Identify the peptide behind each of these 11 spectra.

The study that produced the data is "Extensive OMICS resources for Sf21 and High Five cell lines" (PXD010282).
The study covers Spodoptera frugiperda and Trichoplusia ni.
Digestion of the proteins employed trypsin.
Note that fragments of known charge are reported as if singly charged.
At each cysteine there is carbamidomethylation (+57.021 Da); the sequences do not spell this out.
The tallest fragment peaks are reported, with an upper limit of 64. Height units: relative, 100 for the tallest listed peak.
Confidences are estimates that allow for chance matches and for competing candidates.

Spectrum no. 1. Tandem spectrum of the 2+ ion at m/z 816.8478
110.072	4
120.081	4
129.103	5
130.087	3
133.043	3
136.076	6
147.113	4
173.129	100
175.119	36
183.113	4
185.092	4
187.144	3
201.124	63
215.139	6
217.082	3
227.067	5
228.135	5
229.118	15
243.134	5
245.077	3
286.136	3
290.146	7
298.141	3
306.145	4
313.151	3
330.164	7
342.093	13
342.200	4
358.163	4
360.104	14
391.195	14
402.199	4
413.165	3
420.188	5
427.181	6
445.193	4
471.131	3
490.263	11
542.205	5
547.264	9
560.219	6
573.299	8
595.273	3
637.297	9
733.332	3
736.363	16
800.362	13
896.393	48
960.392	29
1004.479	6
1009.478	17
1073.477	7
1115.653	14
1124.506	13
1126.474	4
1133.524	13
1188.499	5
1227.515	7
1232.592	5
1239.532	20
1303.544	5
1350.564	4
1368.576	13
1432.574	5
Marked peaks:
133.043	imm(C(cam))
136.076	imm(Y)
173.129	a_2
175.119	y_1
183.113	b_2-H2O
201.124	b_2
215.139	internal LE-CO
217.082	internal TD
227.067	internal ED-H2O
229.118	internal DI
243.134	internal LE
245.077	internal ED
290.146	y_2
330.164	b_3
342.093	internal EDD-H2O
358.163	internal LED
360.104	internal EDD
391.195	y_3
427.181	b_4-H2O
445.193	b_4
490.263	y_4
542.205	b_5-H2O
560.219	b_5
573.299	y_5-CH4SO
637.297	y_5
736.363	y_6-CH4SO
800.362	y_6
896.393	y_7-CH4SO
960.392	y_7
1009.478	y_8-CH4SO
1073.477	y_8
1124.506	y_9-CH4SO
1188.499	y_9
1239.532	y_10-CH4SO
1368.576	y_11-CH4SO
1432.574	y_11
Likeliest peptide: SLEDDICYM(ox)VTDR
Estimated confidence: 0.99
Not ruled out: n/a
Matched intensity: 80%; Bonds covered: 11 of 12

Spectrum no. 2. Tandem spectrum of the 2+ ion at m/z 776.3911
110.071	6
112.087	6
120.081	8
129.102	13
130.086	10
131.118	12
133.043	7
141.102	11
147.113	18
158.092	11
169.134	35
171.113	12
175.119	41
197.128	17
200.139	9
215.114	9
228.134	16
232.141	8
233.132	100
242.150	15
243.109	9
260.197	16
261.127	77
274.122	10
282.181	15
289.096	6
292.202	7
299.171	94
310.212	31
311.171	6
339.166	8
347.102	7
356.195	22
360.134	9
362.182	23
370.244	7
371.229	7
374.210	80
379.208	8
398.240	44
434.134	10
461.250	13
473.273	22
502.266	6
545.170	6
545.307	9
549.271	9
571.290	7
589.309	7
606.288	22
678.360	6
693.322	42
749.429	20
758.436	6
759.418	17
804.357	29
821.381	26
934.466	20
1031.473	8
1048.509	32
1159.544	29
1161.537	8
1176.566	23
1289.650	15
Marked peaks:
129.102	y_1-H2O
130.086	y_1-NH3
133.043	imm(C(cam))
147.113	y_1
197.128	b_2-CH4SO
200.139	internal NI-CO
215.114	internal QN-CO
228.134	internal NI
233.132	a_2
242.150	internal IQ
243.109	internal QN
260.197	y_2
261.127	b_2
310.212	b_3-CH4SO
347.102	internal GCE
356.195	internal IQN
371.229	y_3-H2O
374.210	b_3
434.134	internal SGCE
502.266	b_4
549.271	y_4
606.288	y_5
693.322	y_6
804.357	y_7-NH3
821.381	y_7
934.466	y_8
1031.473	y_9-NH3
1048.509	y_9
1159.544	y_10-NH3
1161.537	b_10
1176.566	y_10
1289.650	y_11
Likeliest peptide: M(ox)LIQNIQSGCEIK via the M+2 peak
Estimated confidence: 0.99
Not ruled out: n/a
Matched intensity: 60%; Bonds covered: 11 of 12; Source protein: SFRICE_014381 (LOC118264435, A0A2H1WTJ1); Location: 724-736

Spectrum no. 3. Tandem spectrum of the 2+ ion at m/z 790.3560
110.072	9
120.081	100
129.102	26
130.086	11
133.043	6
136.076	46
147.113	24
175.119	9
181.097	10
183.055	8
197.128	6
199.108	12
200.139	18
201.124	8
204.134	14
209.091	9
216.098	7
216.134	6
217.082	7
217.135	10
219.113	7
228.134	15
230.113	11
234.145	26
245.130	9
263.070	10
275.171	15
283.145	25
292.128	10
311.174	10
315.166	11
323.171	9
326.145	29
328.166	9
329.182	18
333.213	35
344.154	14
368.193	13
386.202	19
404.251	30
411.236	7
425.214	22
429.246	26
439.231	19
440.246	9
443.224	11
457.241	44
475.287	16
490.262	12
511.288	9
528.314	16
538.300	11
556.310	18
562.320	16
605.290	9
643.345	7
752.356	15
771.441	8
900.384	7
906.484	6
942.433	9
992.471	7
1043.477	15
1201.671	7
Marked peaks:
120.081	imm(F)
129.102	y_1-H2O
130.086	y_1-NH3
136.076	imm(Y)
147.113	y_1
199.108	a_2
204.134	y_2
209.091	b_2-H2O
275.171	y_3
344.154	internal SQAG
386.202	y_4-NH3
490.262	y_5
605.290	y_6
752.356	y_7
942.433	y_8
1043.477	y_9
Likeliest peptide: EPFYTW(kyn)FDSQAGK
Estimated confidence: 0.90
Not ruled out: n/a
Matched intensity: 35%; Bonds covered: 8 of 12

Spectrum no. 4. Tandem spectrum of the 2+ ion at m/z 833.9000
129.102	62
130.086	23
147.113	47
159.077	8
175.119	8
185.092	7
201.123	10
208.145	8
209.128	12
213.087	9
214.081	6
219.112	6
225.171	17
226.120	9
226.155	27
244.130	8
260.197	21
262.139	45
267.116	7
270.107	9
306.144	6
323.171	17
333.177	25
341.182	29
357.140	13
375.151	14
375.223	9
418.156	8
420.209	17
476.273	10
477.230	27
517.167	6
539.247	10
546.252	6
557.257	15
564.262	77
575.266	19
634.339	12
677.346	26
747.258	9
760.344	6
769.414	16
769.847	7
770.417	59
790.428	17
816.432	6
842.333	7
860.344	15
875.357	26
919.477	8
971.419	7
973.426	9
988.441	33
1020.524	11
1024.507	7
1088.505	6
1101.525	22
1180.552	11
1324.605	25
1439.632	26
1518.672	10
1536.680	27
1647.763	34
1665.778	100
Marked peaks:
129.102	y_1-H2O
130.086	y_1-NH3
147.113	y_1
159.077	internal SA
185.092	internal PD-CO
201.123	internal IS
208.145	b_2-H2O
209.128	b_2-NH3
213.087	internal PD
226.155	b_2
244.130	y_2-H2O
262.139	y_2
270.107	internal PDG
323.171	b_3-H2O
333.177	y_3
341.182	b_3
357.140	internal PDGS
420.209	y_4
477.230	y_5
546.252	y_6-H2O
564.262	y_6
677.346	y_7
790.428	y_8
875.357	b_8
919.477	y_9
971.419	b_9-NH3
988.441	b_9
1020.524	y_10
1101.525	b_10
1180.552	y_11
1324.605	y_13
1439.632	y_14
1518.672	b_15
1536.680	y_15
Likeliest peptide: KPDGSCTELISGSADK via the M+2 peak
Estimated confidence: 0.99
Not ruled out: n/a
Matched intensity: 61%; Bonds covered: 14 of 15

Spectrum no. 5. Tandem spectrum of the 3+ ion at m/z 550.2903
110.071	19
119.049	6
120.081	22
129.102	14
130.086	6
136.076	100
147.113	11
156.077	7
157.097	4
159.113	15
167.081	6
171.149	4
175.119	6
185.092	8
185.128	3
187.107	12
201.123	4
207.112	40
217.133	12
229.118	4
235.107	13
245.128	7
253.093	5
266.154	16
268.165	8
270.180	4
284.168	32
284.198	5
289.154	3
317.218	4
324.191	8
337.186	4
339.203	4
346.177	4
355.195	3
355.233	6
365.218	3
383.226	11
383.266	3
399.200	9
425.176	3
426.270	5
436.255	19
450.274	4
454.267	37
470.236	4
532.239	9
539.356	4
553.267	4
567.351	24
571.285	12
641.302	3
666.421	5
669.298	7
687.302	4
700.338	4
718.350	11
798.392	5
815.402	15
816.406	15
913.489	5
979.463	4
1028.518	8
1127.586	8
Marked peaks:
110.071	imm(H)
120.081	imm(F)
129.102	y_1-H2O
130.086	y_1-NH3
147.113	y_1
159.113	y_3++
207.112	a_2
235.107	b_2
317.218	y_3
913.489	y_8
1028.518	y_9
1127.586	y_10
Likeliest peptide: SFVSVVDSCVLHGLK via the M+2 peak
Estimated confidence: 0.90
Not ruled out: n/a
Matched intensity: 24%; Bonds covered: 6 of 14

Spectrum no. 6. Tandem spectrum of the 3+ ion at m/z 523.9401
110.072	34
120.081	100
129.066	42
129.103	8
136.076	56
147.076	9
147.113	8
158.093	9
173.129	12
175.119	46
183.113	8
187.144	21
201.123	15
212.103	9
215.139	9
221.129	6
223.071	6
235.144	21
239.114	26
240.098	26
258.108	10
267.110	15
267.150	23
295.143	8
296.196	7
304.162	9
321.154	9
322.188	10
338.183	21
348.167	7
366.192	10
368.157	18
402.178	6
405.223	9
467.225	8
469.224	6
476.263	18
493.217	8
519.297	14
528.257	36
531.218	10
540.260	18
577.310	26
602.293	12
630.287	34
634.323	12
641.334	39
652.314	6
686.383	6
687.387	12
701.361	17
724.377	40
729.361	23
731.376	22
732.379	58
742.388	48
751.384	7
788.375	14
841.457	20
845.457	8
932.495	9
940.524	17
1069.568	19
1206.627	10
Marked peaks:
110.072	imm(H)
136.076	imm(Y)
158.093	y_1-NH3
175.119	y_1
235.144	a_2
321.154	y_2-NH3
338.183	y_2
368.157	internal THE
402.178	internal YTH
467.225	internal THEV
528.257	y_3
531.218	internal YTHE
602.293	a_5
630.287	b_5
641.334	y_4
701.361	a_6
724.377	y_5-H2O
729.361	b_6
742.388	y_5
841.457	y_6
940.524	y_7
1069.568	y_8
1206.627	y_9
Likeliest peptide: VYTHEVVTLW(kyn)YR
Estimated confidence: 0.90
Not ruled out: n/a
Matched intensity: 46%; Bonds covered: 9 of 11

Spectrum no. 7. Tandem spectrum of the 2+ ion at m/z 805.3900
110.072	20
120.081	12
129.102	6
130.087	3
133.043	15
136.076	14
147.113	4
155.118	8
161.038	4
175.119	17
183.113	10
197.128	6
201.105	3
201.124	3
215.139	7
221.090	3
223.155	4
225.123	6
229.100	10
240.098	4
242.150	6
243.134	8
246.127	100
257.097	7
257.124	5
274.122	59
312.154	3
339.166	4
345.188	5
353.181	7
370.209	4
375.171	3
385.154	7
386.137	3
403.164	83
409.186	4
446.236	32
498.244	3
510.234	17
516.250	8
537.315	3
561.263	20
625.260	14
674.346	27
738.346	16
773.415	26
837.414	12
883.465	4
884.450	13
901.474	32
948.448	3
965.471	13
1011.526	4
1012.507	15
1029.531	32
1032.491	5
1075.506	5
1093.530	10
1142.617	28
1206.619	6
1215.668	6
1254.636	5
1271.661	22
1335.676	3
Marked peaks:
133.043	a_1
175.119	y_1
215.139	internal LE-CO
225.123	internal LE-H2O
242.150	internal LQ
243.134	internal LE
246.127	a_2
257.124	internal QQ
274.122	b_2
345.188	y_3-CH4SO
370.209	internal LQQ
375.171	a_3
385.154	b_3-H2O
403.164	b_3
409.186	y_3
446.236	y_4-CH4SO
510.234	y_4
516.250	b_4
561.263	y_5-CH4SO
625.260	y_5
674.346	y_6-CH4SO
738.346	y_6
773.415	y_7-CH4SO
837.414	y_7
901.474	y_8-CH4SO
948.448	y_8-NH3
965.471	y_8
1029.531	y_9-CH4SO
1093.530	y_9
1142.617	y_10-CH4SO
1206.619	y_10
1271.661	y_11-CH4SO
Likeliest peptide: CLELQQVIDTSM(ox)R via the M+1 peak
Estimated confidence: 0.99
Not ruled out: n/a
Matched intensity: 76%; Bonds covered: 10 of 12

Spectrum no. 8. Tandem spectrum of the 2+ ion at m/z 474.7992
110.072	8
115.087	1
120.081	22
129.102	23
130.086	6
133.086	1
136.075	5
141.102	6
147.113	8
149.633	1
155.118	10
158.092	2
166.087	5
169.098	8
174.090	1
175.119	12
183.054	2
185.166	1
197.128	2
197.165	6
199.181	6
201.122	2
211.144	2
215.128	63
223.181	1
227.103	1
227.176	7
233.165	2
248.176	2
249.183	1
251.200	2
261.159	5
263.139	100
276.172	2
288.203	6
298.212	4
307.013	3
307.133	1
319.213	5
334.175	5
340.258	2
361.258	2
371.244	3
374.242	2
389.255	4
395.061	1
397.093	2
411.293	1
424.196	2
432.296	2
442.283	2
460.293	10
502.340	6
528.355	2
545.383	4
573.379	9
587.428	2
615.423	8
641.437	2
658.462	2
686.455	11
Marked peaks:
120.081	imm(F)
166.087	y_1
248.176	a_2
263.139	y_2
276.172	b_2
298.212	internal LLA
334.175	y_3
340.258	internal ILL
361.258	a_3
371.244	b_3-H2O
374.242	internal FIL
389.255	b_3
502.340	b_4
587.428	a_5
615.423	b_5
658.462	a_6
686.455	b_6
Likeliest peptide: KFILLAPF
Estimated confidence: 0.99
Not ruled out: n/a
Matched intensity: 42%; Bonds covered: 6 of 7

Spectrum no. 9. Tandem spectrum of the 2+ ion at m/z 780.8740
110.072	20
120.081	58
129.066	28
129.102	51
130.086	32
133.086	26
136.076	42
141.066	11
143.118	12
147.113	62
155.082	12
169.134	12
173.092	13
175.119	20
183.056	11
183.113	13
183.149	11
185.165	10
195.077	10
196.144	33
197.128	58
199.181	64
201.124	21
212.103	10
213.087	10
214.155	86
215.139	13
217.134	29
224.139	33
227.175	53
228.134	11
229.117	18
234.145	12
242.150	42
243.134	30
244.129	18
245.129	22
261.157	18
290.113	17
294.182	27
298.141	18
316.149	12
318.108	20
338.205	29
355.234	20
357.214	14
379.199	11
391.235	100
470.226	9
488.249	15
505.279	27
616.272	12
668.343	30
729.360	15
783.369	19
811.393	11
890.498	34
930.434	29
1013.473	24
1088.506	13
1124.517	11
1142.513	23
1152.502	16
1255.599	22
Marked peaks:
120.081	imm(F)
129.102	y_1-H2O
130.086	y_1-NH3
136.076	imm(Y)
147.113	y_1
199.181	internal LL-CO
212.103	internal NP
214.155	a_2
215.139	internal LE-CO
217.134	internal PF-CO
224.139	b_2-H2O
227.175	internal LL
242.150	b_2
243.134	internal LE
245.129	internal PF
294.182	y_2
338.205	b_3-NH3
355.234	b_3
391.235	y_3
488.249	y_4-NH3
505.279	y_4
668.343	y_5
783.369	y_6
930.434	y_7
1013.473	y_8-CH4SO
1142.513	y_9-CH4SO
1152.502	b_9-H2O
1255.599	y_10-CH4SO
Likeliest peptide: QLLEM(ox)FDYNPFK
Estimated confidence: 0.99
Not ruled out: n/a
Matched intensity: 63%; Bonds covered: 9 of 11

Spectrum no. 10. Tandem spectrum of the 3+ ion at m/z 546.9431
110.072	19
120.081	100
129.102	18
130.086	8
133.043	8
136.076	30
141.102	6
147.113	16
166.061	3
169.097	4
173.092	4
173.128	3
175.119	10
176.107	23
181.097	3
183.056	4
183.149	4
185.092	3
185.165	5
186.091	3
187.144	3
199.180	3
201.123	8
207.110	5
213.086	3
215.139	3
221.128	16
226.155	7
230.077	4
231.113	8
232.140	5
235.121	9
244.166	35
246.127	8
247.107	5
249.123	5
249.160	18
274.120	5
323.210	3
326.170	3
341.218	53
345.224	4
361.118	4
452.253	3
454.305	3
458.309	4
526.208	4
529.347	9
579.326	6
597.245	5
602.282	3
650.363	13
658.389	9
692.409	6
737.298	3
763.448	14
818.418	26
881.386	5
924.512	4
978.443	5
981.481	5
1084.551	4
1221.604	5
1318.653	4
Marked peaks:
110.072	imm(H)
120.081	imm(F)
129.102	y_1-H2O
130.086	y_1-NH3
133.043	imm(C(cam))
141.102	internal AP-CO
147.113	y_1
169.097	internal AP
173.092	internal TA
221.128	a_2
226.155	y_2-H2O
230.077	internal DN
231.113	b_2-H2O
235.121	internal PH
244.166	y_2
246.127	internal CL-CO
249.123	b_2
274.120	internal CL
323.210	y_3-H2O
341.218	y_3
452.253	y_4-NH3
526.208	internal HCLD
924.512	y_8
1084.551	y_9
1221.604	y_10
1318.653	y_11
Likeliest peptide: FTAPHCLDNLQPPK via the M+1 peak
Estimated confidence: 0.99
Not ruled out: n/a
Matched intensity: 57%; Bonds covered: 8 of 13

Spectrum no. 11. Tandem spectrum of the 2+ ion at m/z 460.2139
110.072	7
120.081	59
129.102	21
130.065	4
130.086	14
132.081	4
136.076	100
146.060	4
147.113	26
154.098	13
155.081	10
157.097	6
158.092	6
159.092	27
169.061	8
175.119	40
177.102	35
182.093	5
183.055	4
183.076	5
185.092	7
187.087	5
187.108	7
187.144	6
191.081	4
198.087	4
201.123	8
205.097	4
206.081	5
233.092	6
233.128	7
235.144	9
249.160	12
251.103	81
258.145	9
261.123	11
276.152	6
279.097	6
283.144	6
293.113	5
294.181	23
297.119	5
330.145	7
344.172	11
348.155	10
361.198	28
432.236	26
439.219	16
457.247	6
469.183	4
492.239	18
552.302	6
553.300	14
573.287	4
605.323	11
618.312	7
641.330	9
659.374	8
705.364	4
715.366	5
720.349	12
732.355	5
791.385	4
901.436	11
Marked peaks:
158.092	y_1-NH3
159.092	imm(W)
169.061	b_2-H2O
175.119	y_1
344.172	y_2-NH3
361.198	y_2
432.236	y_3
469.183	b_5-H2O
618.312	y_4
732.355	y_6
Likeliest peptide: EGGGWAWR via the M+1 peak
Estimated confidence: 0.95
Not ruled out: n/a
Matched intensity: 19%; Bonds covered: 5 of 7